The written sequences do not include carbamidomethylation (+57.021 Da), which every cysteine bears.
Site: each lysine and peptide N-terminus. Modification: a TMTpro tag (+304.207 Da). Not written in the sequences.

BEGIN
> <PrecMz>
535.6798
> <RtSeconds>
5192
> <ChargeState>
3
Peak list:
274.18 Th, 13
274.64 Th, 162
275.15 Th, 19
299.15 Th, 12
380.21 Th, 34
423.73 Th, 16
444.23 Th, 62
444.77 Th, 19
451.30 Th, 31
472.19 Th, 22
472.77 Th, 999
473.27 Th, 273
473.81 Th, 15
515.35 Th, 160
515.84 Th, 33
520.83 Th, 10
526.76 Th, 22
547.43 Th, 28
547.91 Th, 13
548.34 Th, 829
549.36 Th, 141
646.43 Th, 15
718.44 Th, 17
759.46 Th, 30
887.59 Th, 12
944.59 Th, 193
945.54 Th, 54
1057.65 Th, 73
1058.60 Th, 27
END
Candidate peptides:
- DLLLQGLPK - 99%
Modified residues: only the fixed ones
Molecular formula: C62[13C]14H131N13[15N]4O19
Calculated monoisotopic mass: 1604.0158 Da
Error: +1.1 ppm
Share of listed intensity explained: 85%
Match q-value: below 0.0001
From protein: Mycothiol-dependent maleylpyruvate isomerase metal-binding domain-containing protein (KY5_4139c, A0A291QCD9)
Location: 172-180
Protein's organism: Streptomyces formicae
Measured neutral mass: 1604.018 Da
Stretches of unproven order: D1-L3
Ion assignments: {"274.64": "y2 2+", "380.21": "b4 2+", "444.23": "b5 2+", "451.30": "y1", "472.77": "b6 2+", "515.35": "b2-H2O", "548.34": "y2", "549.36": "y2 13C", "646.43": "b3", "718.44": "y4", "759.46": "b4", "887.59": "b5", "944.59": "b6", "945.54": "b6 13C", "1057.65": "b7", "1058.60": "b7 13C"}

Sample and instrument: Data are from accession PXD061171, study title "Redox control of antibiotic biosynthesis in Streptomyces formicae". Species sampled: Streptomyces formicae. Sample conditions: material: whole-cell biomass; medium: SFM agar; time: 5 days growth. Peptides were produced with trypsin as the protease. Data were collected with CID fragmentation on Orbitrap Eclipse. The fragment scans are low resolution (about ±0.5 m/z).